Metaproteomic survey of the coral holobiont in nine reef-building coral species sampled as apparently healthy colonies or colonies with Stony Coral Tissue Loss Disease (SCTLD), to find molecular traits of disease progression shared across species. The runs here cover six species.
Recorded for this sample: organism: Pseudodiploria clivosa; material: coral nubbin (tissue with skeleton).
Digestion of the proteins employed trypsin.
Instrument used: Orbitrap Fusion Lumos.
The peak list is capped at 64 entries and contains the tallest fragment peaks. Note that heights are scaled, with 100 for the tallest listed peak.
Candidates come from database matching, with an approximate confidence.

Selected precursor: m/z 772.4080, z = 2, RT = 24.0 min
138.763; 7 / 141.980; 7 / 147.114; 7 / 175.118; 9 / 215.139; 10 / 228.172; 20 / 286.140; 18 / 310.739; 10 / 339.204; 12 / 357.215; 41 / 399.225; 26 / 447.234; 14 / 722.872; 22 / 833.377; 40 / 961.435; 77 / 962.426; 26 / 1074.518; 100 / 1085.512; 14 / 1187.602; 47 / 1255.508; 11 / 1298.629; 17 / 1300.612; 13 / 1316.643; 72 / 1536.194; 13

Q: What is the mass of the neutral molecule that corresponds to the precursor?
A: Evaluating 2 × (m/z − 1.00728) gives 1542.801 Da.

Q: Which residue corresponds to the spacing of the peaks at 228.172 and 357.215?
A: Taking the difference yields 129.043, in agreement with glutamate (E), residue mass 129.043.

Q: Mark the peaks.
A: 1074.518 is y9, 961.435 is y8, 1316.643 is y11, 1187.602 is y10, 357.215 is b3, 833.377 is y7, 722.872 is y12(2+), 228.172 is b2, 1298.629 is y11-H2O, 447.234 is y4, 339.204 is b3-H2O, 175.118 is y1

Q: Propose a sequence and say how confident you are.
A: VKEILQEQEQSGR
ID confidence: near certain